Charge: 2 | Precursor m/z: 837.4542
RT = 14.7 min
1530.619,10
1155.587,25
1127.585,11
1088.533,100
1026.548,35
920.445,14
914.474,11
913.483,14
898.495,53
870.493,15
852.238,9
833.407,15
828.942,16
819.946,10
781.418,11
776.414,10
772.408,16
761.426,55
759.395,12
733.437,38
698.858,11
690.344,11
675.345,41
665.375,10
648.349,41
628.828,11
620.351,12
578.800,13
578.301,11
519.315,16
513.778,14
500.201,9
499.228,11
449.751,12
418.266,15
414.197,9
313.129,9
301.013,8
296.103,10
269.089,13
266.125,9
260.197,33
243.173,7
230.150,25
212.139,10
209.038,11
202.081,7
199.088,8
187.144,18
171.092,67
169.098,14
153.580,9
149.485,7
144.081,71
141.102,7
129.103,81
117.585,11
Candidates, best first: {"RVTAGYLHQETGTKL": "almost certain"}
Modifications: none; Precursor error: +2.5 ppm; Matched intensity: 40%; Backbone bonds with an ion: 8 of 14; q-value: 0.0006; Species: Nitrospira moscoviensis; Observed mass: 1672.894 Da; Stretches of unproven order: V2-Y6, G12-T13, K14-L15
Fragment assignments:
y2-NH3 243.173
y2 260.197
y4 418.266
b8++ 449.751
b9++ 513.778
y5 519.315
b10++ 578.301
b10++ M+1 578.800
a6 620.351
b11++ 628.828
b6 648.349
b13-H2O++ 698.858
a7 733.437
y14++ 759.395
b7 761.426
y7 776.414
precursor-NH3++ 828.942
a8 870.493
b8 898.495
y8 913.483
b9 1026.548
b10 1155.587

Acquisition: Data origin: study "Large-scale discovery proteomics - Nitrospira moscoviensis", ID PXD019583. Sample source (organism): Nitrospira moscoviensis. Sample details: strain: M-1; genome: NZ_CP011801.1; material: cells; medium: NOB mineral salts medium with nitrite; setting: membrane bioreactor, steady state; extract: membrane protein fraction (DDM solubilised). The protease used was chymotrypsin. Acquired on Q Exactive.